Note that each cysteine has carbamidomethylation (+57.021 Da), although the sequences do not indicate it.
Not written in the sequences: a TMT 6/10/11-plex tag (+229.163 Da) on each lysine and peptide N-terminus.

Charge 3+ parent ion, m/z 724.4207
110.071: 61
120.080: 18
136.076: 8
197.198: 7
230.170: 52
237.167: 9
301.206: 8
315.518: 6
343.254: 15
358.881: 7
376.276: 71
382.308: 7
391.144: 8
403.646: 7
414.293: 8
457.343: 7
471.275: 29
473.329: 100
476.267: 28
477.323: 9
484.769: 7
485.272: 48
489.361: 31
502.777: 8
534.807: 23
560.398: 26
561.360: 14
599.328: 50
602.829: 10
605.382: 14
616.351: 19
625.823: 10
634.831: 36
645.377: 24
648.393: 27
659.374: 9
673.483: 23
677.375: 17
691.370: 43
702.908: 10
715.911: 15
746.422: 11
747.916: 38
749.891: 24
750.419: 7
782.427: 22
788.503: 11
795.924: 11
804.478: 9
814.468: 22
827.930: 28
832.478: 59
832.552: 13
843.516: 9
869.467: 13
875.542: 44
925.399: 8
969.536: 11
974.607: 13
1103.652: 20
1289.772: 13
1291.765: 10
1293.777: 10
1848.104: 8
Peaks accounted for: 376.276 [y(1) +K], 489.361 [y(2) +I], 560.398 [y(3) +A], 673.483 [y(4) +L], 788.503 [y(5) +D], 875.542 [y(6) +S], 974.607 [y(7) +V], 1103.652 [y(8) +E], 343.254 [b(1) +L], 561.360 [b(3) +FA], 648.393 [b(4) +S], 832.478 [b(6) +PS], 969.536 [b(7) +H], 485.272 [b(7)^2], 534.807 [b(8)^2 +V], 599.328 [b(9)^2 +E], 749.891 [b(12)^2 +VSD], 814.468 [b(6)-18], 476.267 [b(7)-18^2], 804.478 [a(6)], 110.071 [imm H], 120.080 [imm F], 230.170 [cleaved tag]
Proposed sequence: LFASPSHVEVSDLAIK
Confidence in the match: 0.98
PTMs: only the fixed ones; Formula: C94[13C]8H165N21[15N]2O28; Precursor error: -0.0 ppm; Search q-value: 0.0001; Protein: Solute carrier organic anion transporter family member (SLCO4A1, A0ABI7WKT5); Residues: 23-38

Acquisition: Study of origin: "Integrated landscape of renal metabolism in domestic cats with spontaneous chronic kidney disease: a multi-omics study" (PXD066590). Sampled organism(s): Felis catus. Recorded for this sample: material: kidney medulla. Protease used: trypsin. Instrument | Orbitrap Fusion Lumos.